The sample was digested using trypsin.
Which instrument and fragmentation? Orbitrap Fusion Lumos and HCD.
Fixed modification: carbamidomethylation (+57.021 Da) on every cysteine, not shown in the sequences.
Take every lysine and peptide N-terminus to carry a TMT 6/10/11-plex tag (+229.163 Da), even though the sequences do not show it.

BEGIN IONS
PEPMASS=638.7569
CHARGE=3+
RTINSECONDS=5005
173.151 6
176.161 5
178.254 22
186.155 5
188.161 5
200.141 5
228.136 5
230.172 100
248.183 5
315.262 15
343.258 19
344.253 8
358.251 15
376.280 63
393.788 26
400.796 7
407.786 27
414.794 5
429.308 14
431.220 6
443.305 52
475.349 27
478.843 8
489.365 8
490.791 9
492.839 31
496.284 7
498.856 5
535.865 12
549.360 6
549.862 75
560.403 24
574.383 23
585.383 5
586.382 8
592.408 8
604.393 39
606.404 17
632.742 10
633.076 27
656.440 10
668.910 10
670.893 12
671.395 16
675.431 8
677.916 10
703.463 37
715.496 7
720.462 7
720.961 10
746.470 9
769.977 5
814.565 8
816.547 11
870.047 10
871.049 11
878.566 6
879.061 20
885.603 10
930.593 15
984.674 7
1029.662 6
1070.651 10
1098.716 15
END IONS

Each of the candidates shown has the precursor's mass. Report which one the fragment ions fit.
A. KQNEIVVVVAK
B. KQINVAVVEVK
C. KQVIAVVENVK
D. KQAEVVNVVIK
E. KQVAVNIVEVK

E, that is, KQVAVNIVEVK. Matching the b and y ions to the spectrum gives 5 for A, 10 for B, 8 for C, 6 for D and 19 for E.

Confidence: very strong
Identified fragments: whole tag at 230.172; b6^2 at 549.862; y1 at 376.280; b4^2 at 443.305; y3 at 604.393; y4 at 703.463; b5^2 at 492.839; y2 at 475.349; b3^2 at 407.786; p-NH3^3 at 633.076; b7^2 at 606.404; b6 at 1098.716; b2^2 at 358.251; y6 at 930.593; y5 at 816.547; b9^2 isotope at 720.961; b4 at 885.603; b3 at 814.565; y3-H2O at 586.382; b5 at 984.674; b2 at 715.496; b9^2 at 720.462; y7 at 1029.662; int QV-CO at 200.141; int QV at 228.136